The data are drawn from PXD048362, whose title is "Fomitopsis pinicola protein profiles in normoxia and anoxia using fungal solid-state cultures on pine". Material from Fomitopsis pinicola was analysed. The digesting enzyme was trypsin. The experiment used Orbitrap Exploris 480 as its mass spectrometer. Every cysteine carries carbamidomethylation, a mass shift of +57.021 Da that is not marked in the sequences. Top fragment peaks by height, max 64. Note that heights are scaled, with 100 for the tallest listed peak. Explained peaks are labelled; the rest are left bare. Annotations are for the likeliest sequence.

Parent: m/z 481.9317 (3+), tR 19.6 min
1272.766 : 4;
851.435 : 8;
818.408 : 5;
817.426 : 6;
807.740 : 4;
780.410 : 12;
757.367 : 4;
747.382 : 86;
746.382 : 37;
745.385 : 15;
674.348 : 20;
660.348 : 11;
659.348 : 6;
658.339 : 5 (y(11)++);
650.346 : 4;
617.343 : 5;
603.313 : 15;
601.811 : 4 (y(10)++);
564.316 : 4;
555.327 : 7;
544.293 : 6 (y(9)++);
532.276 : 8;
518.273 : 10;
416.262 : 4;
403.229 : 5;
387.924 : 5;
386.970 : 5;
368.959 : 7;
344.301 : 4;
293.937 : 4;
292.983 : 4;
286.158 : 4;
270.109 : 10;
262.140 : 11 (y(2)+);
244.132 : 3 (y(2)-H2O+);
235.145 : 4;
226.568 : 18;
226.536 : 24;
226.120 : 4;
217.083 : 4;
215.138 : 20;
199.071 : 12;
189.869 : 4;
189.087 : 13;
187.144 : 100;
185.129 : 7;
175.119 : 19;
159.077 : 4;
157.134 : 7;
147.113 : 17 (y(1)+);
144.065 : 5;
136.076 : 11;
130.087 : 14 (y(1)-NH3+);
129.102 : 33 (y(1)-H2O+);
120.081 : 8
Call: KLDAEEQRLVDK
Assignment confidence: probable
Formula: C61H106N18O22 | Precursor mass error: +0.3 ppm | Matched intensity: 14% | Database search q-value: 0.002
Probable second peptide in the scan: DTAAAEIDR/2 at m/z 481.23, with y(1)+ 175.119, b(2)+ 217.083, y(3)+ 403.229, y(4)+ 532.276, y(5)+ 603.313, y(6)+ 674.348, y(7)+ 745.385